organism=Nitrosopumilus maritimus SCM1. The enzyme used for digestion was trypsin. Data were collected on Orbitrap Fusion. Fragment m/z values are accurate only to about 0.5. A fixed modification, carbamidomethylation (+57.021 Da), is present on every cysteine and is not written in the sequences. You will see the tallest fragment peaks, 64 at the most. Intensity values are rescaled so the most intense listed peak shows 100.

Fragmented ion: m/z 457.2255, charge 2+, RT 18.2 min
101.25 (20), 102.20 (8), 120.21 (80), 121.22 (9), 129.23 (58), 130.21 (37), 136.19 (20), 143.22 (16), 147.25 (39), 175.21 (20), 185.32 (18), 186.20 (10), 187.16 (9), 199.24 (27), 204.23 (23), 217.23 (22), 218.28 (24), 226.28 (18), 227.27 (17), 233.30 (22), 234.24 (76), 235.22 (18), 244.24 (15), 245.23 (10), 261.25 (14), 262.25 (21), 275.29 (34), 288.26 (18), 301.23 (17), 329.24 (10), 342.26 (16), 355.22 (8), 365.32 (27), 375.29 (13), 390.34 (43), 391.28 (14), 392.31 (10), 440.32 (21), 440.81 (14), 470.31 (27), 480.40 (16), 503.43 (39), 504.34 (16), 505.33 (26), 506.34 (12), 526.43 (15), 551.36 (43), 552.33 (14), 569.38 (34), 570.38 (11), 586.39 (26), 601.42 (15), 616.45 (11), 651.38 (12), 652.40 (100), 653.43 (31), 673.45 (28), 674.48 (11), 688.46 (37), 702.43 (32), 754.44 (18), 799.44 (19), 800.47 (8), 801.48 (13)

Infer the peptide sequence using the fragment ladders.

The precursor at m/z 457.2255, charge 2+, has a neutral mass of 912.436 Da.

From the C-terminus, the y series, with water plus one proton (19.018) as its origin:
y1 147.25: +128.23 = K/Q
y2 218.28: +71.03 = A
y3 365.32: +147.04 = F
y4 480.40: +115.08 = D
y5 551.36: +70.96 = A
y6 652.40: +101.04 = T
y7 799.44: +147.04 = F
How far from the last y ion to MH+? 114.00 = N

The matching sequence is NFTADFAK, which has a calculated mass of 912.434 Da. Note that the steps do not separate K from Q.

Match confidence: 0.99
Annotation: [(652.40, "y6"), (120.21, "F immonium"), (234.24, "a2"), (129.23, "y1-H2O"), (551.36, "y5"), (147.25, "y1"), (653.43, "y6 iso1"), (365.32, "y3"), (218.28, "y2"), (262.25, "b2"), (799.44, "y7"), (480.40, "y4"), (244.24, "b2-H2O"), (552.33, "y5 iso1"), (800.47, "y7 iso1")]